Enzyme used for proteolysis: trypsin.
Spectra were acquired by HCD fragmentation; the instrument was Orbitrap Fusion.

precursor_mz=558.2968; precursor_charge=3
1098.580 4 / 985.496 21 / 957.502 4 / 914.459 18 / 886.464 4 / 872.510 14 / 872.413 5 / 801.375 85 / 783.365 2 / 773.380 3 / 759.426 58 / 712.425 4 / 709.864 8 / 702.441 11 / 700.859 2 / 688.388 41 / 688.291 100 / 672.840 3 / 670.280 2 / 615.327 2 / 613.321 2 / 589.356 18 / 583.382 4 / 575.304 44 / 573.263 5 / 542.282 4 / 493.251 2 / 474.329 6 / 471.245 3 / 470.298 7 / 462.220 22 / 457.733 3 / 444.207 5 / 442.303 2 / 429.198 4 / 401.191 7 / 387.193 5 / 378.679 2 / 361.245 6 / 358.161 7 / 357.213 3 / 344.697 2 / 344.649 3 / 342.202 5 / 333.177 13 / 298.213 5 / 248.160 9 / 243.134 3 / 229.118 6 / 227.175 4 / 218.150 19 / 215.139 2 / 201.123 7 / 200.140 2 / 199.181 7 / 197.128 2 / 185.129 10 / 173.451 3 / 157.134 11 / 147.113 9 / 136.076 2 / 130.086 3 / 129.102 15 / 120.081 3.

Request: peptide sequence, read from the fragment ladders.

Neutral mass 1671.869 Da (precursor m/z 558.2968, 3+).

The y ladder begins at 19.018 (water plus a proton) and is read from the C-terminus:
y1 147.113: +128.095 = K
y2 218.150: +71.037 = A
y3 333.177: +115.027 = D
y4 462.220: +129.043 = E
y5 575.304: +113.084 = L/I
y6 688.388: +113.084 = L/I
y7 759.426: +71.038 = A
y8 872.510: +113.084 = L/I
Step from the last y ion to MH+: 800.37 = residues not identified by this step

b series read N-terminus first; origin at a proton (1.007):
b? 573.263: +572.256 = residues not identified by this step
b? 688.291: +115.028 = D
b? 801.375: +113.084 = L/I
b? 914.459: +113.084 = L/I
b? 985.496: +71.037 = A
b? 1098.580: +113.084 = L/I

Sequence with mass gaps: <572.256>DLLALLEDAK. I and L are not distinguished.

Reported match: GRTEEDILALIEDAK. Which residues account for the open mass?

Gap 572.256 -> GRTEE (572.255)
Total: 1671.868 Da calculated, 1671.869 Da from the precursor.

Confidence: 0.99
Peak labels: 688.291 b6 | 801.375 b7 | 759.426 y7 | 575.304 y5 | 688.388 y6 | 462.220 y4 | 985.496 b9 | 218.150 y2 | 914.459 b8 | 129.102 y1-H2O | 872.510 y8 | 333.177 y3 | 157.134 internal LA-CO | 185.129 internal LA | 147.113 y1 | 201.123 y2-NH3 | 401.191 b7(2+) | 199.181 internal IL-CO | 358.161 internal EDI | 229.118 internal DI | 573.263 b5 | 444.207 y4-H2O | 298.213 internal ILA | 342.202 internal DIL | 227.175 internal IL | 886.464 a8 | 1098.580 b10 | 429.198 internal IEDA | 957.502 a9 | 471.245 internal EDIL | 457.733 b8(2+) | 130.086 y1-NH3 | 344.649 b6(2+) | 773.380 a7 | 243.134 internal IE | 215.139 internal IE-CO | 344.697 y6(2+) | 670.280 b6-H2O | 783.365 b7-H2O | 493.251 b9(2+) | 200.140 y2-H2O